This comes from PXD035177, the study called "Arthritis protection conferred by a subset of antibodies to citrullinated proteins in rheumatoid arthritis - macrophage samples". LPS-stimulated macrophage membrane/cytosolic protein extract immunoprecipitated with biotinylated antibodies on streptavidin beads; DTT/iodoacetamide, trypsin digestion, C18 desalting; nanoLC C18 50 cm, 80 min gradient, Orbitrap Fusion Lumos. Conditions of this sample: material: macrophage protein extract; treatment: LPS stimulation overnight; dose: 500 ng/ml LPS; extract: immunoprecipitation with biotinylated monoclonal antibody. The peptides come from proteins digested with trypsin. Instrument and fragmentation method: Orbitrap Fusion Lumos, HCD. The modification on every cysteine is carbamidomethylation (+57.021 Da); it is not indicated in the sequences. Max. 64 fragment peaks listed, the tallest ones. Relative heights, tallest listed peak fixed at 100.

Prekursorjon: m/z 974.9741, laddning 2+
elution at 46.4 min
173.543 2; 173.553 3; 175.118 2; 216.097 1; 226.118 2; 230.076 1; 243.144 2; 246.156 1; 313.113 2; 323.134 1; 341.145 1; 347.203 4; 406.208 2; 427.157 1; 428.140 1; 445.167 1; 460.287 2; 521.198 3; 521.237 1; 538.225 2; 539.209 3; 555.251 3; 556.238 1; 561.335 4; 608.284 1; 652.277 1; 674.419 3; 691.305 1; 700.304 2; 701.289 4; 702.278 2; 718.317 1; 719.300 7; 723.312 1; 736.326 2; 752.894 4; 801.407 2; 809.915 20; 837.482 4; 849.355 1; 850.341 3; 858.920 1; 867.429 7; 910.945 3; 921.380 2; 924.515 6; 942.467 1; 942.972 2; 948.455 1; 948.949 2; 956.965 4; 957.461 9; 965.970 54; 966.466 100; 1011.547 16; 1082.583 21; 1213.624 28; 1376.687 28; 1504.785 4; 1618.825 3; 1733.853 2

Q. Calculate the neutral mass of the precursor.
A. The value is 1947.934 Da, the product of (m/z − 1.00728) and 2.

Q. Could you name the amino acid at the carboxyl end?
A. R, that is, arginine.

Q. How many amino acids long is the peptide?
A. It has 17 residues.

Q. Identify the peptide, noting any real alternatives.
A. QSN[+0.9840]NKYMASSYLTLTAR
Confidence: 98%

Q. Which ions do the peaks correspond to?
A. 175.118 (y1), 246.156 (y2), 347.203 (y3), 460.287 (y4), 561.335 (y5), 674.419 (y6), 837.482 (y7), 924.515 (y8), 1011.547 (y9), 1082.583 (y10), 1213.624 (y11), 1376.687 (y12), 1504.785 (y13), 752.894 (y13 2+), 1618.825 (y14), 809.915 (y14 2+), 1733.853 (y15), 867.429 (y15 2+), 910.945 (y16 2+), 216.097 (b2), 445.167 (b4), 736.326 (b6), 801.407 (y14-NH3 2+), 858.920 (y15-NH3 2+), 313.113 (b3-H2O), 427.157 (b4-H2O), 428.140 (b4-NH3), 555.251 (b5-H2O), 556.238 (b5-NH3), 718.317 (b6-H2O), 719.300 (b6-NH3), 849.355 (b7-H2O), 850.341 (b7-NH3), 921.380 (b8-NH3), 965.970 (prec-H2O 2+), 966.466 (prec-NH3 2+), 230.076 (internal-N[+0.9840]N), 243.144 (internal-NK), 406.208 (internal-NKY), 521.237 (internal-N[+0.9840]NKY)

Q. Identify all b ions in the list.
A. b2, b4 and b6.

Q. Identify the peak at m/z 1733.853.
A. m/z 1733.853 is labelled y15, which refers to the last 15 residues (NNKYMASSYLTLTAR), charge 1+.

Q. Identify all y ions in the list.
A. y1, y2, y3, y4, y5, y6, y7, y8, y9, y10, y11, y12, y13, y14, y15 and y16.